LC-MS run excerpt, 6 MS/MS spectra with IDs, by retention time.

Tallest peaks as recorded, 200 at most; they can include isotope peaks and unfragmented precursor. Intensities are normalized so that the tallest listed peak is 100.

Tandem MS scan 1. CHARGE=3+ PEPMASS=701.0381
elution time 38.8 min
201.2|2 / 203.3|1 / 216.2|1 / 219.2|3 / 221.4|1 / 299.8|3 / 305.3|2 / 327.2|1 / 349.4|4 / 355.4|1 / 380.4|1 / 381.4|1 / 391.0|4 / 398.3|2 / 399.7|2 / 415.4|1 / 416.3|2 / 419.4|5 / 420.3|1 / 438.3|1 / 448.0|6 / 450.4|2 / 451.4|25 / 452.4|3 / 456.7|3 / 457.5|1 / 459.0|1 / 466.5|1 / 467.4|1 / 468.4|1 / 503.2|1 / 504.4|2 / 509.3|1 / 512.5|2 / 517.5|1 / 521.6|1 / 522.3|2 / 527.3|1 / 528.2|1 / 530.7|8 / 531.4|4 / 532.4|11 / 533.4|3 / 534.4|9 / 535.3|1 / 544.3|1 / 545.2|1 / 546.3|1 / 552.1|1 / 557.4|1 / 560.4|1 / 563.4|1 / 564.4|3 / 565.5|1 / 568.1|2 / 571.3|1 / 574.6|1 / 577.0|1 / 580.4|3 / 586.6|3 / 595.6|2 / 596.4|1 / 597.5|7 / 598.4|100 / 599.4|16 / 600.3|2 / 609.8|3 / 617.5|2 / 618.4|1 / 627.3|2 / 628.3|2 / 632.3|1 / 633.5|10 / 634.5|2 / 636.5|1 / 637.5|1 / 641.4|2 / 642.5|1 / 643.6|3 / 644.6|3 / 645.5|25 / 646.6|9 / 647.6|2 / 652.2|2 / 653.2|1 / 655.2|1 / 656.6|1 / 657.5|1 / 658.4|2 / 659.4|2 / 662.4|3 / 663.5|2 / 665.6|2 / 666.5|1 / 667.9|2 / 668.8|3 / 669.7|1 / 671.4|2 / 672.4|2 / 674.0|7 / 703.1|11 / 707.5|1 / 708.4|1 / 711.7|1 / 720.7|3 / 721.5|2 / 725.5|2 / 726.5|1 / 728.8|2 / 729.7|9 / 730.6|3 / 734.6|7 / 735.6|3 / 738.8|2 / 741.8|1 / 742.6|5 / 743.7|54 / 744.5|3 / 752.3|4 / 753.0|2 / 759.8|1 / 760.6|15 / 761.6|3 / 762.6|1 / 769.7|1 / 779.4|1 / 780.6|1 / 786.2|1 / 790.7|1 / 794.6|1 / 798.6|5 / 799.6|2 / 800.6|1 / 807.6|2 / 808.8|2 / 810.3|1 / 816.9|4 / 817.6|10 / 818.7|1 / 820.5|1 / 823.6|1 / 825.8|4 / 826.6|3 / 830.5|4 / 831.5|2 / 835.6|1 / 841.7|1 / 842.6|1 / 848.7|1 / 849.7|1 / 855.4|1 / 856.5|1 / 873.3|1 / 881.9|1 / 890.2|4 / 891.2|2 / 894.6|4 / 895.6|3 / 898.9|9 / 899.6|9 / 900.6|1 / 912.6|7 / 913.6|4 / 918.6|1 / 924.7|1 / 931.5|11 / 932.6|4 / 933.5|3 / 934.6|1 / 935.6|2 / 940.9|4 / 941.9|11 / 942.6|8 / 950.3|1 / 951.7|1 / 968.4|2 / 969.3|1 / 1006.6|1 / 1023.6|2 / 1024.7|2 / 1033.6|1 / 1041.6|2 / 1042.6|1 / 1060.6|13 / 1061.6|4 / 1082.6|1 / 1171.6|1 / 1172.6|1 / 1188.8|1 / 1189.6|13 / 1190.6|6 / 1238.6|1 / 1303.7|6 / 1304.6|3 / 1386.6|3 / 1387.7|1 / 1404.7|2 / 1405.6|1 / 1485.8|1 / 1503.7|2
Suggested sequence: [+304.2054]-NLIDGNEENTVM[+15.9949]K[+304.2054] - 0.99
Protein: Proliferation-associated SNF2-like protein (Hells, M0R5Q8)
Fragment assignments: 419.4 b1, 420.3 b1 M+1, 451.4 y1, 452.4 y1 M+1, 532.4 b2, 533.4 b2 M+1, 580.4 y2-H2O, 598.4 y2, 599.4 y2 M+1, 645.5 b3, 646.6 b3 M+1, 703.1 b10++, 743.7 b11-H2O++, 760.6 b4, 761.6 b4 M+1, 798.6 y4, 799.6 y4 M+1, 817.6 b5 or b12-NH3++, 894.6 y5-H2O, 912.6 y5, 931.5 b6, 932.6 b6 M+1, 1023.6 y6-H2O, 1060.6 b7, 1061.6 b7 M+1, 1189.6 b8, 1190.6 b8 M+1, 1303.7 b9, 1304.6 b9 M+1, 1404.7 b10, 1405.6 b10 M+1

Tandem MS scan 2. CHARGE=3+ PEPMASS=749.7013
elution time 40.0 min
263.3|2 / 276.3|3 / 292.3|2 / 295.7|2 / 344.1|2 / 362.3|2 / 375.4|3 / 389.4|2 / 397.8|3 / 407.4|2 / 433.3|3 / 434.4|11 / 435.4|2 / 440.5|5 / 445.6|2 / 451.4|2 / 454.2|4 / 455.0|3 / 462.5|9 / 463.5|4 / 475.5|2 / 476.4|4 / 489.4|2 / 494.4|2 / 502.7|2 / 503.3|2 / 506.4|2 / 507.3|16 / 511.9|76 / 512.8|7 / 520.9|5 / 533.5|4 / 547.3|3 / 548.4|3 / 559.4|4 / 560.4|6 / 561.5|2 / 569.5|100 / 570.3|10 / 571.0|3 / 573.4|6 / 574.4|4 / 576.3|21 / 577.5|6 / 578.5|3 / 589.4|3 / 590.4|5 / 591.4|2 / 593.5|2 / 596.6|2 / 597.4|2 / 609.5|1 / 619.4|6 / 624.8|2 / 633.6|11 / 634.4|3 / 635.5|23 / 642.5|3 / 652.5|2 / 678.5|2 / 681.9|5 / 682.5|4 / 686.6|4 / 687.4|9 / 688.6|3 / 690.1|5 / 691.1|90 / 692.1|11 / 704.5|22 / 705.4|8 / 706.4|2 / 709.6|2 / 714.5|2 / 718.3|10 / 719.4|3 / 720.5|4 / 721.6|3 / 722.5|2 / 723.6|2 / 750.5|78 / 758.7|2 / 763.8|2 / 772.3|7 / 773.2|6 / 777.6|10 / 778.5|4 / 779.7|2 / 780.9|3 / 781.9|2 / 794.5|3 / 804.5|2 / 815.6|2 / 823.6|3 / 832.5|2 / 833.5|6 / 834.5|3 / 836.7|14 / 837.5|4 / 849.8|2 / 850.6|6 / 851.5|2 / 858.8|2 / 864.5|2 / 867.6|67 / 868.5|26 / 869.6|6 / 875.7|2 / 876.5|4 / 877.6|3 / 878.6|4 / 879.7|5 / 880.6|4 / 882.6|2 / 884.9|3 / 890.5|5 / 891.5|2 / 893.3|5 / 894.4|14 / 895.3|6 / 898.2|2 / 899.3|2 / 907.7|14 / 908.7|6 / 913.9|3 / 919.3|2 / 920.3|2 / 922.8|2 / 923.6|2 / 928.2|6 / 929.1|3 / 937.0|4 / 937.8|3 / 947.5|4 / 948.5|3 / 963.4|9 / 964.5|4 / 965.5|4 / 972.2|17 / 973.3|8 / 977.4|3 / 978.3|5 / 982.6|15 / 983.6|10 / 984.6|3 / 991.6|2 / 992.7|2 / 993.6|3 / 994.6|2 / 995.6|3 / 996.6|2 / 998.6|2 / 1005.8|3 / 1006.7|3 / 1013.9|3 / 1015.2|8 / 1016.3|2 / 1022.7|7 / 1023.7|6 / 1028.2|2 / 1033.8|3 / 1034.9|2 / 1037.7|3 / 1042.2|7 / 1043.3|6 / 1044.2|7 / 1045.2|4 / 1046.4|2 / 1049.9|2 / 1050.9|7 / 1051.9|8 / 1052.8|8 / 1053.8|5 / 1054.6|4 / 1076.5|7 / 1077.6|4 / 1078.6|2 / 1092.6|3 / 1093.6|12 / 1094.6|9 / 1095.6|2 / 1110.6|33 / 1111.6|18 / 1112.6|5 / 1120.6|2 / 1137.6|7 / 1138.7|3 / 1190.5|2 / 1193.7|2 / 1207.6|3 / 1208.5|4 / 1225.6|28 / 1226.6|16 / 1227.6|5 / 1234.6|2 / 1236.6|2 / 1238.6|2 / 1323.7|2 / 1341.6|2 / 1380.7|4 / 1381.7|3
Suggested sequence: [+304.2054]-ERFGIDDQDYQNSVTR - 0.99
Protein: Phosphatidylinositol 5-phosphate 4-kinase type-2 beta (Pip4k2b, O88377)
Fragment assignments: 276.3 y2, 434.4 b1, 435.4 b1 M+1, 462.5 y4, 511.9 b6++, 569.5 b7++, 576.3 y5, 577.5 y5 M+1, 590.4 b2, 591.4 b2 M+1, 633.6 b8++, 687.4 y6-NH3, 688.6 y6-NH3 M+1, 691.1 b9++, 704.5 y6, 705.4 y6 M+1, 777.6 b4-NH3, 778.5 b4-NH3 M+1, 794.5 b4, 836.7 b11++, 867.6 y7, 868.5 y7 M+1, 907.7 y15++ or b5, 982.6 y8, 983.6 y8 M+1, 1022.7 b6, 1023.7 b6 M+1, 1093.6 y9-NH3, 1094.6 y9-NH3 M+1, 1110.6 y9, 1111.6 y9 M+1, 1137.6 b7, 1138.7 b7 M+1, 1225.6 y10, 1226.6 y10 M+1, 1380.7 b9, 1381.7 b9 M+1

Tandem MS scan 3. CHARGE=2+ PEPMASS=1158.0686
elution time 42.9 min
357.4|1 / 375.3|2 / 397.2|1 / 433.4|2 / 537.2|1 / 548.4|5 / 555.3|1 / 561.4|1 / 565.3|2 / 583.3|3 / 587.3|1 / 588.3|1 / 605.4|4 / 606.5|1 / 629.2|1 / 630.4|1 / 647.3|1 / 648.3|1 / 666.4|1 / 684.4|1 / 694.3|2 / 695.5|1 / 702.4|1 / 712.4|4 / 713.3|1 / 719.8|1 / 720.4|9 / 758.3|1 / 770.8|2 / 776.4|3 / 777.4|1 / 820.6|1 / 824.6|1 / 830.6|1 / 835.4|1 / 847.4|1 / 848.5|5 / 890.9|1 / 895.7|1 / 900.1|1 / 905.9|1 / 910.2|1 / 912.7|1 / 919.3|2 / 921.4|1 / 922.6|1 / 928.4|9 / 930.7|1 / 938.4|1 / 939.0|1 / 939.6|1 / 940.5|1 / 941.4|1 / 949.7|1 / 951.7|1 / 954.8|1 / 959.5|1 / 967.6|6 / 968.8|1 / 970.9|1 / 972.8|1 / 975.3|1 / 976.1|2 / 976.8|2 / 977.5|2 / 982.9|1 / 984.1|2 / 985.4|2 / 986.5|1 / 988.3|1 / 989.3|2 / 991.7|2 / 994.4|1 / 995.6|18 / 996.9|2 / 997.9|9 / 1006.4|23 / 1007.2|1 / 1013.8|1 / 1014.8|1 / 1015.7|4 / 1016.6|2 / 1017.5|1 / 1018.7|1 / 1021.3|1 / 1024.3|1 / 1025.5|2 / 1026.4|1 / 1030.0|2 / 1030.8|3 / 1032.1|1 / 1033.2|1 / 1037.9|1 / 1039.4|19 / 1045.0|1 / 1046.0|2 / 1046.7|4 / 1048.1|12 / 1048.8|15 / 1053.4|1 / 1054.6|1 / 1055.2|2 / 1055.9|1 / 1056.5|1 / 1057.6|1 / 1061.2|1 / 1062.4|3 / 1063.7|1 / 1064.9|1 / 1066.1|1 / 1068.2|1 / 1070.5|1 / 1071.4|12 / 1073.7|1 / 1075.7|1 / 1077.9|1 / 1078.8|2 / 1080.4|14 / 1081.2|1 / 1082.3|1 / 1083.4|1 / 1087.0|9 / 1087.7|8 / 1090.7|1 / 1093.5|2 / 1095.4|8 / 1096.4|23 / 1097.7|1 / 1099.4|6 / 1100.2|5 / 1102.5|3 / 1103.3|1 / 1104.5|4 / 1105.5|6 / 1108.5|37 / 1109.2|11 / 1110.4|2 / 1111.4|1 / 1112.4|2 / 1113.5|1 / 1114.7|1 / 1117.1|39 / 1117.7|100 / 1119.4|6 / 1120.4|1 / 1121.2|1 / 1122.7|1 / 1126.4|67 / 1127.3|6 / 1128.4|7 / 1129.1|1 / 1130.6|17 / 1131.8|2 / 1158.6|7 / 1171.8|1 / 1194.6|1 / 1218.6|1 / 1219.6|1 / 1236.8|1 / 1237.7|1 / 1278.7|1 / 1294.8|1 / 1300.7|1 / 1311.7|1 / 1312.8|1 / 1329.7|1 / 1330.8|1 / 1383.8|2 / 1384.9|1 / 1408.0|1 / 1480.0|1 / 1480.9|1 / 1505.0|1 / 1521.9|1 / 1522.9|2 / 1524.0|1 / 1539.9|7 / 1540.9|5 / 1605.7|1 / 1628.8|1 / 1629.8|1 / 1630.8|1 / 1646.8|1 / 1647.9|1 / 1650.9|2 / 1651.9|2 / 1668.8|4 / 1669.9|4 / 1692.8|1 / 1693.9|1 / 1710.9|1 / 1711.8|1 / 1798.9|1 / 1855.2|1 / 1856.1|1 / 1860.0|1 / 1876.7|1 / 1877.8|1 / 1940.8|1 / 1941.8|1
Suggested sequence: [+42.0106]-M[+15.9949]DRGEEPLSARPALETESLR - 0.99
Fragment assignments: 375.3 y3, 605.4 y5, 606.5 y5 M+1, 776.4 b6, 777.4 b6 M+1, 928.4 y17++, 1006.4 y18++, 1015.7 y9, 1016.6 y9 M+1, 1071.4 b19++, 1126.4 b10-H2O, 1127.3 b10-H2O M+1, 1522.9 y14-NH3, 1524.0 y14-NH3 M+1, 1539.9 y14, 1540.9 y14 M+1, 1668.8 y15, 1669.9 y15 M+1

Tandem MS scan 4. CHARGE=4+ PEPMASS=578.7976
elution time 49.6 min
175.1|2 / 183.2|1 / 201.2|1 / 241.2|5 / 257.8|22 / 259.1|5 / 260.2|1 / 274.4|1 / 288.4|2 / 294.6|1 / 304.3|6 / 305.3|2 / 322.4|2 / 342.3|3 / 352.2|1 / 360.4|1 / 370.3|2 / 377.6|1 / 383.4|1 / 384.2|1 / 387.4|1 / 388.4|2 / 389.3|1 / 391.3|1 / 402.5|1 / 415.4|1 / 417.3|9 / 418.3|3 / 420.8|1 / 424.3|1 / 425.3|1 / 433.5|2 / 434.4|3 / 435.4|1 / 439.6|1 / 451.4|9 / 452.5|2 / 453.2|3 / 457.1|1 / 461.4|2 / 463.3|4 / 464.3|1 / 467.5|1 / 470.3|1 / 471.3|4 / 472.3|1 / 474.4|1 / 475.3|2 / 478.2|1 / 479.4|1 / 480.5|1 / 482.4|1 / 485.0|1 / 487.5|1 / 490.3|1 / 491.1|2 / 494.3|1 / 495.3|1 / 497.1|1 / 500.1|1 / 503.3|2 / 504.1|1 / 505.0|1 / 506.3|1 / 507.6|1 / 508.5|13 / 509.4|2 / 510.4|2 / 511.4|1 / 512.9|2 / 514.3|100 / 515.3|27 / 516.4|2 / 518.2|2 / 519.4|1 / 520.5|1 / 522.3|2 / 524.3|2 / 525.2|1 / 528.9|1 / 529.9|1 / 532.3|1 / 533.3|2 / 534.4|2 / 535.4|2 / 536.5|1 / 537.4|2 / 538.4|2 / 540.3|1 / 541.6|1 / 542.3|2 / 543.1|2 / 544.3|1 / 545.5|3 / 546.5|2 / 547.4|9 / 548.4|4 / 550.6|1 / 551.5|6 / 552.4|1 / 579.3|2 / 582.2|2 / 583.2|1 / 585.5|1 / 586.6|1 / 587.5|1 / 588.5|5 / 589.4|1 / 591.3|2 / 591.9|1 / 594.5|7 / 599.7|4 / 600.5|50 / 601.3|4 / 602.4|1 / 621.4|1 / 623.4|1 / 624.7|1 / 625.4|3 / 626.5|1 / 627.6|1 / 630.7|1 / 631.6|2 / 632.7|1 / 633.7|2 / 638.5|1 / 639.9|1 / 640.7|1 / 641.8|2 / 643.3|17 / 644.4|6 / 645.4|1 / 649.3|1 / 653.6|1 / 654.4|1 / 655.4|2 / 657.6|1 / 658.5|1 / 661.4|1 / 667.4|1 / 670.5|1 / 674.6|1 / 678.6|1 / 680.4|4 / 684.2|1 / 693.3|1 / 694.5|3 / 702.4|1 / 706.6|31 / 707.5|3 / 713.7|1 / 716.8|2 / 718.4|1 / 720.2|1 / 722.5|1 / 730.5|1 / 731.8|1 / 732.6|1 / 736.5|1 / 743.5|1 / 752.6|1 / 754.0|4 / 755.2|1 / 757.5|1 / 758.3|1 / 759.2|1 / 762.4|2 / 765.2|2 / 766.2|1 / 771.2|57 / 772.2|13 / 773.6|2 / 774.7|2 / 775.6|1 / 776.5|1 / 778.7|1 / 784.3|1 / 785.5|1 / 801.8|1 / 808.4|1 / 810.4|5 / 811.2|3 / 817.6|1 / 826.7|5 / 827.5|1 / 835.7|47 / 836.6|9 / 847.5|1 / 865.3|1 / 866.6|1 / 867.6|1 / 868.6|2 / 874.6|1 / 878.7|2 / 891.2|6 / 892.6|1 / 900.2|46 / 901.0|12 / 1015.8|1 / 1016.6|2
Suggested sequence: [+304.2054]-ELFALHPSPDEEEPIER - 0.99
Fragment assignments: 175.1 y1, 257.8 y4++, 304.3 y2, 417.3 y3, 418.3 y3 M+1, 434.4 b1, 435.4 b1 M+1, 451.4 y7++, 508.5 b6++ or y8++, 514.3 y4, 515.3 y4 M+1, 547.4 b2, 600.5 b8++, 625.4 y5-H2O, 626.5 y5-H2O M+1, 643.3 y5, 644.4 y5 M+1, 694.5 b3, 706.6 b10++, 771.2 b11++, 835.7 b12++, 900.2 b13++

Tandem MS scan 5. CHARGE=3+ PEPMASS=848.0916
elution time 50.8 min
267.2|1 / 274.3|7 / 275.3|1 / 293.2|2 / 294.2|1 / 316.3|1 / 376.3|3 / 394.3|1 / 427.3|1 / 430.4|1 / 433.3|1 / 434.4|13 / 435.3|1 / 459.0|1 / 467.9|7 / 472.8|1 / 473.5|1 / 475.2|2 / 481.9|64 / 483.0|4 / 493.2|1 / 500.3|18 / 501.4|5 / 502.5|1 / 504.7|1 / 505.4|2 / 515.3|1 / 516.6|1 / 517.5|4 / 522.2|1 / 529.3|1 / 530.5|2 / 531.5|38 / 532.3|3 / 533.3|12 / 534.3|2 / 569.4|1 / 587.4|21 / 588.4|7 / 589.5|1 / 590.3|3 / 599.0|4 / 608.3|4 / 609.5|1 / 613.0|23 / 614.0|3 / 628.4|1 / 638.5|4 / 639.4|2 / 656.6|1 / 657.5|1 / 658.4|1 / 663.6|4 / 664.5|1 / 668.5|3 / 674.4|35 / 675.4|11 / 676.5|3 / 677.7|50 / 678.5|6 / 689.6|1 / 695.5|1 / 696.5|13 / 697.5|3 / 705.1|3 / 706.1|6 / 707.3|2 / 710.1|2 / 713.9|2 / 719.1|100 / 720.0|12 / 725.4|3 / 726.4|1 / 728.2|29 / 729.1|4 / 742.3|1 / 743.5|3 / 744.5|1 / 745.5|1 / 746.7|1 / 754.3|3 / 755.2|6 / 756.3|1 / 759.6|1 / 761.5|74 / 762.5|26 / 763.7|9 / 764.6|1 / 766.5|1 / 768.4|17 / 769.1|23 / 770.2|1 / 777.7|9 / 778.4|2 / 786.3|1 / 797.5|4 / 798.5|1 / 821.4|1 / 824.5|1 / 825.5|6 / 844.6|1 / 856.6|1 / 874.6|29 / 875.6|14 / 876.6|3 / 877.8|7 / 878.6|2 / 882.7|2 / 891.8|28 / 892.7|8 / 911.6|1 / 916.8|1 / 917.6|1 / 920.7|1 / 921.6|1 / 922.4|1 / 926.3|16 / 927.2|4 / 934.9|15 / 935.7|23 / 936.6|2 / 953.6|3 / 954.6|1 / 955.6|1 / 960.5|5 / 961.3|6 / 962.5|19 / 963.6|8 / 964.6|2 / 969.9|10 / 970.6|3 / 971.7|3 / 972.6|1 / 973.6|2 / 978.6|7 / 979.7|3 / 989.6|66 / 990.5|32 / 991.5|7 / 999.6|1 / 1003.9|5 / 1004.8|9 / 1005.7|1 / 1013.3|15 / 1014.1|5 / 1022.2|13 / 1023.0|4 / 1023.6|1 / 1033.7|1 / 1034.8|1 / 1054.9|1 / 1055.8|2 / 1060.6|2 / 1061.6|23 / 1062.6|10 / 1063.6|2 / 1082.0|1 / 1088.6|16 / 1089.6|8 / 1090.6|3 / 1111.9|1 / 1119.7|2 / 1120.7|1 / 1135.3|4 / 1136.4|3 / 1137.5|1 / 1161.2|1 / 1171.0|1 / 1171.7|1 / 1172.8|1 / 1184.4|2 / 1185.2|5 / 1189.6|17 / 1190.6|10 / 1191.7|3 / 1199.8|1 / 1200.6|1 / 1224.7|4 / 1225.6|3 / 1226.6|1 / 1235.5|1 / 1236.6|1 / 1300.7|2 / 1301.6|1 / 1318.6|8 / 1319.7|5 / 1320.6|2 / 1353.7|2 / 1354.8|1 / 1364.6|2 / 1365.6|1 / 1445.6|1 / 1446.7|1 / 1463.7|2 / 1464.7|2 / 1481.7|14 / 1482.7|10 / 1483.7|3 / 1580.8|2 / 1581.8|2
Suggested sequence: [+304.2054]-EVYEHVYETVDISSSPEVR - 0.99
Protein: Protein lin-7 homolog C (Lin7c, Q792I0)
Fragment assignments: 274.3 y2, 434.4 b1, 435.3 b1 M+1, 481.9 b5++, 500.3 y4, 501.4 y4 M+1, 531.5 b6++, 533.3 b2, 534.3 b2 M+1, 587.4 y5, 588.4 y5 M+1, 613.0 b7++, 668.5 a3, 674.4 y6, 675.4 y6 M+1, 677.7 b8++, 696.5 b3, 697.5 b3 M+1, 719.1 b9-H2O++, 728.2 b9++, 743.5 y7-H2O, 744.5 y7-H2O M+1, 761.5 y7, 762.5 y7 M+1, 768.4 b10-H2O++, 777.7 b10++, 797.5 a4, 825.5 b4, 874.6 y8, 875.6 y8 M+1, 891.8 b12++, 926.3 b13-H2O++, 934.9 b13++, 962.5 b5, 963.6 b5 M+1, 978.6 b14++, 989.6 y9, 990.5 y9 M+1, 1013.3 b15-H2O++, 1022.2 b15++, 1061.6 b6, 1062.6 b6 M+1, 1088.6 y10, 1089.6 y10 M+1, 1135.3 b17++, 1189.6 y11, 1190.6 y11 M+1, 1224.7 b7, 1225.6 b7 M+1, 1300.7 y12-H2O, 1301.6 y12-H2O M+1, 1318.6 y12, 1319.7 y12 M+1, 1481.7 y13, 1482.7 y13 M+1

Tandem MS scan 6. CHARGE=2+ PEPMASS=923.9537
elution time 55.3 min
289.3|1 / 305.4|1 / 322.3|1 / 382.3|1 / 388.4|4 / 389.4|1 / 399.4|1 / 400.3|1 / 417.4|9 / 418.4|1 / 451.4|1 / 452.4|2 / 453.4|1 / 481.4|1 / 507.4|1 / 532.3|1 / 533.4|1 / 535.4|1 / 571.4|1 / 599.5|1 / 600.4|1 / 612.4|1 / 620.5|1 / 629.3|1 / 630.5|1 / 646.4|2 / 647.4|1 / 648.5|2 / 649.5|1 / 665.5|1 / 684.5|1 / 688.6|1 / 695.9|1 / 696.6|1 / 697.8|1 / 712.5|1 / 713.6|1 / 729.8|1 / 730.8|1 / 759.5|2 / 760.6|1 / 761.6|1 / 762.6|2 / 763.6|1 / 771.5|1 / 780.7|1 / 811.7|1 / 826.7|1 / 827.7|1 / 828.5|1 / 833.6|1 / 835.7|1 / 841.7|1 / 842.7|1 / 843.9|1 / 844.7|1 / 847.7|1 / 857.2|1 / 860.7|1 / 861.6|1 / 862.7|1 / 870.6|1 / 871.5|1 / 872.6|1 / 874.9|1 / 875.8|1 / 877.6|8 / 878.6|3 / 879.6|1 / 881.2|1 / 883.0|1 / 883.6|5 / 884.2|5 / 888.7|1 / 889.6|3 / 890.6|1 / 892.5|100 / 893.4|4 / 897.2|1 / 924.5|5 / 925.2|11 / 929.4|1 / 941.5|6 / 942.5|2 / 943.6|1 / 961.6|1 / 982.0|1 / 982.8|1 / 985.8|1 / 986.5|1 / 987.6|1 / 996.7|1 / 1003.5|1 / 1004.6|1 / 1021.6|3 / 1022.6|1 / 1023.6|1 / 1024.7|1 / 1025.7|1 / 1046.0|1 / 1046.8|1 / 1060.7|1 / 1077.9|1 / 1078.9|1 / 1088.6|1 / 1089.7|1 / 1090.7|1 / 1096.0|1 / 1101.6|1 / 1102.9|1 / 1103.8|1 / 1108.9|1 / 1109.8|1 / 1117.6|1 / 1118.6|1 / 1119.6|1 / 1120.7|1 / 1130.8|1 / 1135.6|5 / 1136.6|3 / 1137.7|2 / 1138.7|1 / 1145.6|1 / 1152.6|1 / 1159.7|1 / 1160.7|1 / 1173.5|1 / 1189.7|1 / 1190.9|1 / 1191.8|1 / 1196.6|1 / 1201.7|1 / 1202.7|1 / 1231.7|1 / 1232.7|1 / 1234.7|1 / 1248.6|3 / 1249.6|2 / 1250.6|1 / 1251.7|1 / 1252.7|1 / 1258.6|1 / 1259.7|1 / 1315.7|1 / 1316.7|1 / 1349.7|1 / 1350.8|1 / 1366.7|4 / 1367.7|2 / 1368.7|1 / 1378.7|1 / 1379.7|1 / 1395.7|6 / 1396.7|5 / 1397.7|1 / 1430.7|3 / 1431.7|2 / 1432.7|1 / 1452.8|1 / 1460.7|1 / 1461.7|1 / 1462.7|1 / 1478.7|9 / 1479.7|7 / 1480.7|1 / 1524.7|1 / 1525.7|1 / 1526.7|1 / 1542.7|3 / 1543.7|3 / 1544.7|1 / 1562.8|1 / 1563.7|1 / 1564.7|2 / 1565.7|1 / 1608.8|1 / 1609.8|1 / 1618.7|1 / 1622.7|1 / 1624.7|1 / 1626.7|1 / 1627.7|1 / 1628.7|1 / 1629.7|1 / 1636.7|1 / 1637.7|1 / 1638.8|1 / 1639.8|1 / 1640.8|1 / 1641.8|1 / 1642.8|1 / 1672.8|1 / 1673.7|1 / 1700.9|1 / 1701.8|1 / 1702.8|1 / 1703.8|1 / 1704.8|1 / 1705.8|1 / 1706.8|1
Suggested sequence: [+304.2054]-M[+15.9949]FLNDFLNDQNR - 0.99
Protein: Hydroxymethylglutaryl-CoA synthase, cytoplasmic (Hmgcs1, P17425)
Fragment assignments: 417.4 y3, 418.4 y3 M+1, 452.4 b1, 453.4 b1 M+1, 646.4 y5, 647.4 y5 M+1, 759.5 y6, 760.6 y6 M+1, 889.6 y7-NH3, 890.6 y7-NH3 M+1, 941.5 b5, 942.5 b5 M+1, 1021.6 y8, 1022.6 y8 M+1, 1135.6 y9, 1136.6 y9 M+1, 1248.6 y10, 1249.6 y10 M+1, 1395.7 y11, 1396.7 y11 M+1, 1430.7 b9, 1431.7 b9 M+1

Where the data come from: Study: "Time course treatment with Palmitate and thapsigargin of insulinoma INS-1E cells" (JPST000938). Origin (species): Rattus rattus. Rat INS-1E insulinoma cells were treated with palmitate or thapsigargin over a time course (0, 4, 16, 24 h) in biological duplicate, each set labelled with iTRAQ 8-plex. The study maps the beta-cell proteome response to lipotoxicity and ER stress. Recorded for this sample: material: INS-1E insulinoma cells; strain: INS-1E. The digesting enzyme was trypsin. For these measurements the instrument was LTQ Orbitrap Velos and fragmentation was done by CID. Expect fragment mass errors of up to 0.5 m/z.